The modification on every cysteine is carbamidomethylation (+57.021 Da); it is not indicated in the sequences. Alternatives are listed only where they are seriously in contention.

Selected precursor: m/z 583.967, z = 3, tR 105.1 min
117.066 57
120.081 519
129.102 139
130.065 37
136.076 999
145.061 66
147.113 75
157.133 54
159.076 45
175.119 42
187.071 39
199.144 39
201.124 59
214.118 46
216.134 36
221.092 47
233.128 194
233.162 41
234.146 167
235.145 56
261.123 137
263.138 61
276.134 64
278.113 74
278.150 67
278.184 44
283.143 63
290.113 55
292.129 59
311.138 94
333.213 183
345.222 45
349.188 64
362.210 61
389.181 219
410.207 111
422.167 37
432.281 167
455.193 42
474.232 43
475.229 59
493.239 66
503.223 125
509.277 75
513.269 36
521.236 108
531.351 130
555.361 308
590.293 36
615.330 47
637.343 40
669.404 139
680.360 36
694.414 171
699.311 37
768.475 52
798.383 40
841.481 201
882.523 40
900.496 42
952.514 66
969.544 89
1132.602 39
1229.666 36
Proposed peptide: GSYGGVPYQFYVVVSK
Match confidence: 99%
Elemental formula: C84H120N18O23 | Bonds covered: 12 of 15 | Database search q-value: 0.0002 | Measured neutral mass: 1748.879 Da | Order not shown by the fragments: G1-S2, Y3-G5
Fragment matches: 136.076 immonium Y, 120.081 immonium F, 389.181 internal PYQ, 841.481 y7, 233.128 internal PY-CO, 333.213 y3, 694.414 y6, 234.146 y2, 432.281 y4, 129.102 y1-H2O, 261.123 internal PY, 531.351 y5, 503.223 b6-H2O, 410.207 internal FYV, 521.236 b6, 311.138 internal FY, 969.544 y8, 147.113 y1, 509.277 internal FYVV, 278.113 internal YGG, 145.061 b2, 952.514 y8-NH3, 493.239 a6, 276.134 internal QF, 283.143 internal FY-CO, 263.138 internal YV, 362.210 internal YVV, 292.129 internal YQ, 117.066 a2, 235.145 internal YV-CO, 290.113 b3-H2O, 221.092 internal YG, 615.330 y10(2+), 214.118 internal GGV, 798.383 internal PYQFYV, 1132.602 y9, 199.144 internal VV, 422.167 b5, 699.311 internal PYQFY, 216.134 y2-H2O, 1229.666 y10

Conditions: The sample analysed here came from Tenebrio molitor. Experimental condition: material: ovary; time: 1 days post-eclosion. Protein cleavage by trypsin. The spectra come from Q Exactive HF, and fragmentation was by HCD.